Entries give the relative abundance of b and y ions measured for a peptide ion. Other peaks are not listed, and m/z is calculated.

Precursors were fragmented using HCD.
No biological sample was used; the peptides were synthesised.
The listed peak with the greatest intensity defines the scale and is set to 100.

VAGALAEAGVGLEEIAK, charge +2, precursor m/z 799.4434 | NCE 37
147.1128 12 y1
171.1128 45 b2
218.1499 23 y2
228.1343 100 b3
299.1714 47 b4
331.2340 17 y3
412.2554 10 b5
460.2766 30 y4
483.2926 3 b6
589.3192 22 y5
612.3351 4 b7
683.3723 1 b8
702.4033 9 y6
740.3937 2 b9
759.4247 43 y7
858.4931 9 y8
896.4836 1 b11
915.5146 37 y9
986.5517 31 y10
1115.5942 23 y11
1186.6313 29 y12
1299.7155 9 y13
1427.7740 3 y15

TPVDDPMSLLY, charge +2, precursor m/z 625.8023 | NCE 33
182.0812 90 y1
295.1652 69 y2
528.2300 58 b5
626.3218 100 y5
756.3232 29 b7
843.3553 67 b8
956.4393 54 b9

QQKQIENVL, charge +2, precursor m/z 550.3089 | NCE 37
132.1019 100 y1
231.1703 82 y2
257.1244 45 b2
313.6847 3 b5++
378.2060 13 b6++
385.2194 51 b3
513.2780 55 b4
626.3621 30 b5
755.4046 49 b6
843.4935 7 y7
869.4476 38 b7

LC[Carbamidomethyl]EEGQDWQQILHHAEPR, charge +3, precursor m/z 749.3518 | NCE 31
175.1190 17 y1
272.1717 100 y2
274.1220 74 b2
373.6883 4 y6++
401.2143 13 y3
403.1646 15 b3
472.2514 27 y4
609.3104 59 y5
614.8309 4 y10++
707.8705 22 y11++
746.3693 52 y6
765.3840 20 y12++
829.4133 5 y13++
857.9241 29 y14++
859.4533 50 y7
922.4454 21 y15++
986.9667 27 y16++
1100.5959 14 y9

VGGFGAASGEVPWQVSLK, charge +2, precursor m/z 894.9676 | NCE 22
147.1128 6 y1
214.1186 3 b3
260.1969 4 y2
347.2289 23 y3
361.1870 5 b4
418.2085 3 b5
446.2973 10 y4
489.2456 17 b6
560.2827 21 b7
574.3559 7 y5
647.3148 8 b8
704.3362 4 b9
714.8777 4 y14++
788.4119 11 y15++
816.9227 8 y16++
833.3788 20 b10
845.4334 8 y17++
857.4880 100 y7
932.4472 54 b11
956.5564 24 y8
1085.5990 11 y9
1142.6205 35 y10
1215.5793 4 b13
1229.6525 51 y11
1300.6896 34 y12
1343.6378 7 b14
1371.7267 9 y13
1428.7482 13 y14
1442.7063 12 b15

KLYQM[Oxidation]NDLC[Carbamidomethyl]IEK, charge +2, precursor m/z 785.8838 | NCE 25
147.1128 29 y1
242.1863 15 b2
276.1554 44 y2
389.2395 22 y3
405.2496 17 b3
455.2104 3 b7++
511.7524 3 b8++
533.3082 5 b4
549.2701 20 y4
583.7626 5 y9++
591.7678 12 b9++
648.3098 4 b10++
662.3542 47 y5
665.2943 29 y10++
680.3436 4 b5
712.8311 4 b11++
721.8364 22 y11++
777.3811 100 y6
794.3865 2 b6
891.4241 14 y7
909.4135 36 b7
1022.4976 21 b8
1038.4595 21 y8
1166.5181 18 y9
1182.5282 24 b9
1295.6123 29 b10
1329.5813 32 y10
1424.6549 25 b11
1442.6654 19 y11